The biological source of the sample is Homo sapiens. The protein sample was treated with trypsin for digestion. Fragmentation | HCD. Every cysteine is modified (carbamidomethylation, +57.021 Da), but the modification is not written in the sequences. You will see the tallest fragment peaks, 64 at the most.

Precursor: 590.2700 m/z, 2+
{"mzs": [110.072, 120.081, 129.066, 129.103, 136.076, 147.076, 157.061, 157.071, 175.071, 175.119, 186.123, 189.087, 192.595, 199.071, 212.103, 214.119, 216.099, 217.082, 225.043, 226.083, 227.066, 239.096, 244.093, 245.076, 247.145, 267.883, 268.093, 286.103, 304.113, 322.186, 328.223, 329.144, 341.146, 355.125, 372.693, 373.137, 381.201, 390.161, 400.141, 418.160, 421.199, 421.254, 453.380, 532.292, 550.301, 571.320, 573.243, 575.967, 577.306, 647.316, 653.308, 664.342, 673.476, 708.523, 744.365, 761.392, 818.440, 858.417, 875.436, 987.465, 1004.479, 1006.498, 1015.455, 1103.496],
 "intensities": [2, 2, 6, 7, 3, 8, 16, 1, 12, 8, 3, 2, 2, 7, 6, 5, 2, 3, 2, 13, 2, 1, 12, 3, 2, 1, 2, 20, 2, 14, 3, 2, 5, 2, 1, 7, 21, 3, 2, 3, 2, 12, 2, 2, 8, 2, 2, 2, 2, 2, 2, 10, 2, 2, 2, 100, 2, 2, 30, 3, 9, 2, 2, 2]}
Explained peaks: [(120.081, "imm(F)"), (147.076, "a2"), (157.061, "b2-H2O"), (175.071, "b2"), (175.119, "y1"), (189.087, "int. SE-CO"), (199.071, "int. SE-H2O"), (212.103, "int. NP"), (216.099, "int. EN-CO"), (217.082, "int. SE"), (226.083, "int. EN-H2O"), (244.093, "int. EN"), (247.145, "int. VF"), (286.103, "b3-H2O"), (304.113, "b3"), (322.186, "y2"), (341.146, "int. ENP"), (372.693, "y6-NH3++"), (381.201, "y6++"), (390.161, "a4"), (400.141, "b4-H2O"), (418.160, "b4"), (421.254, "y3"), (532.292, "y4-H2O"), (550.301, "y4"), (647.316, "y5-NH3"), (664.342, "y5"), (744.365, "y6-NH3"), (761.392, "y6"), (858.417, "y7-NH3"), (875.436, "y7"), (1004.479, "y8")]
Top hit: SSENPNEVFR isolated at M+1 (fairly confident, 90%)
Molecular formula: C49H75N15O19 | Bonds covered: 8 of 9 | Protein's organism: Homo sapiens | Neutral mass: 1178.525 Da (M+1 peak)